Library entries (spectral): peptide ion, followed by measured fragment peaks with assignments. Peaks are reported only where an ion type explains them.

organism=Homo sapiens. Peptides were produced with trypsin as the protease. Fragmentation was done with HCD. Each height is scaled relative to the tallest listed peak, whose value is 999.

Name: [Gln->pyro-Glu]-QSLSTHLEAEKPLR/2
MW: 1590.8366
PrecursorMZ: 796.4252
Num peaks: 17
110.071 164 H immonium
175.119 184 y1
385.256 638 y3
513.351 592 y4
546.808 444 y9(2+)
609.300 194 a6
637.297 561 b6
640.853 178 y11(2+)
642.398 148 y5
713.430 585 y6
750.387 384 b7
787.916 524 parent-NH3(2+)
842.475 999 y7
879.423 268 b8
955.556 882 y8
1079.492 153 b10
1092.626 182 y9
How sure: 0.99